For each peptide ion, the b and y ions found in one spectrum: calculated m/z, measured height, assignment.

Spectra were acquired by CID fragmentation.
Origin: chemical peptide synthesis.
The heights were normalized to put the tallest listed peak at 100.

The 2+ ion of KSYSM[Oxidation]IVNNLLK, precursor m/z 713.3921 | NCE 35
260.197	25	y2+
373.281	8	y3+
379.198	8	b3+
413.212	8	b7++
466.230	8	b4+
470.234	17	b8++
480.781	8	y8++
487.324	25	y4+
524.297	17	y9++
527.255	42	b9++
583.797	83	b10++
601.367	67	y5+
605.829	17	y10++
613.265	33	b5+
640.339	50	b11++
649.345	42	y11++
700.435	75	y6+
726.349	17	b6+
813.519	75	y7+
825.417	58	b7+
939.460	33	b8+
960.555	33	y8+
1047.587	50	y9+
1053.503	42	b9+
1166.587	58	b10+
1210.650	42	y10+
1279.672	92	b11+
1297.682	100	y11+

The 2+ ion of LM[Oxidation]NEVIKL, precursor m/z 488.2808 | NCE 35
260.197	71	y2+
261.127	22	b2+
358.221	2	y6++
373.281	24	y3+
375.170	12	b3+
422.733	15	b7++
431.739	18	y7++
472.349	15	y4+
504.212	11	b4+
601.392	7	y5+
603.281	25	b5+
715.435	77	y6+
716.365	100	b6+
844.460	13	b7+
862.470	11	y7+

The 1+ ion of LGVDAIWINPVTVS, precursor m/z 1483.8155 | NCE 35
502.287	4	y5+
569.329	4	b6+
616.330	6	y6+
729.414	3	y7+
755.409	19	b7+
868.493	40	b8+
915.493	16	y8+
982.536	43	b9+
1028.578	1	y9+
1079.588	16	b10+
1099.615	1	y10+
1178.657	34	b11+
1279.704	29	b12+
1378.773	100	b13+

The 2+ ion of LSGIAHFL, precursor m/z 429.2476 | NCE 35
132.102	2	y1+
201.123	35	b2+
258.145	4	b3+
279.170	4	y2+
329.190	4	y6++
363.700	6	b7++
371.229	13	b4+
372.706	7	y7++
416.229	5	y3+
487.266	38	y4+
579.325	5	b6+
600.350	6	y5+
657.372	100	y6+
726.393	7	b7+
744.404	29	y7+

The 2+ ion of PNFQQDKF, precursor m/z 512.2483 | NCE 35
166.086	28	y1+
212.103	60	b2+
294.181	41	y2+
359.171	37	b3+
406.701	7	y6++
409.208	24	y3+
429.709	40	b7++
463.722	6	y7++
487.230	49	b4+
537.267	24	y4+
615.289	34	b5+
665.325	26	y5+
730.315	100	b6+
812.394	95	y6+
858.410	45	b7+
926.437	36	y7+

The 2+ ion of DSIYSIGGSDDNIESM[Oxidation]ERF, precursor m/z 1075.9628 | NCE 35
322.187	2	y2+
451.230	5	y3+
479.214	4	b4+
566.246	3	b5+
598.265	6	y4+
679.330	5	b6+
685.297	30	y5+
736.351	5	b7+
793.373	5	b8+
814.340	42	y6+
836.860	10	y15++
880.405	2	b9+
918.391	35	y16++
927.424	10	y7+
974.933	10	y17++
993.423	11	b18++
995.432	4	b10+
1018.449	3	y18++
1041.467	12	y8+
1110.459	2	b11+
1156.494	11	y9+
1224.501	3	b12+
1271.521	16	y10+
1337.586	18	b13+
1358.553	13	y11+
1415.574	29	y12+
1466.628	13	b14+
1472.596	100	y13+
1553.660	2	b15+
1585.680	14	y14+
1672.712	19	y15+
1700.696	2	b16+
1829.738	3	b17+
1835.775	1	y16+

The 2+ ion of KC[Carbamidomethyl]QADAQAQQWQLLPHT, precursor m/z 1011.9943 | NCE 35
354.177	32	y3+
467.261	8	y4+
488.229	2	b4+
580.345	6	y5+
603.255	17	b5+
674.293	7	b6+
675.352	3	y11++
708.404	5	y6+
710.870	1	y12++
722.325	1	b12++
768.384	2	y13++
778.867	4	b13++
802.351	10	b7+
835.409	4	b14++
873.388	11	b8+
883.936	2	b15++
894.483	14	y7+
947.947	4	y16++
952.465	40	b16++
1001.447	5	b9+
1022.542	3	y8+
1129.505	11	b10+
1150.600	7	y9+
1221.637	14	y10+
1315.585	12	b11+
1349.696	6	y11+
1420.733	23	y12+
1443.643	10	b12+
1535.760	5	y13+
1556.727	20	b13+
1606.797	3	y14+
1669.812	100	b14+
1734.856	2	y15+

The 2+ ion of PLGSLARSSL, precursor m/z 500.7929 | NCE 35
211.144	22	b2+
268.166	9	b3+
348.214	3	b7++
355.198	7	b4+
391.730	3	b8++
435.246	17	b9++
452.267	3	y9++
462.267	8	y4+
468.282	8	b5+
533.304	26	y5+
539.319	3	b6+
646.388	13	y6+
695.420	4	b7+
733.420	11	y7+
782.452	2	b8+
790.442	100	y8+
869.484	3	b9+
903.526	11	y9+

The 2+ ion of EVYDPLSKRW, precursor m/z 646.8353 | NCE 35
205.097	1	y1+
229.118	4	b2+
361.198	6	y2+
393.735	74	y6++
451.248	6	y7++
489.293	17	y3+
507.209	11	b4+
532.780	40	y8++
544.790	19	b9++
576.325	20	y4+
582.314	20	y9++
689.409	6	y5+
786.462	100	y6+
804.377	3	b7+
901.489	13	y7+
1064.552	11	y8+
1088.573	3	b9+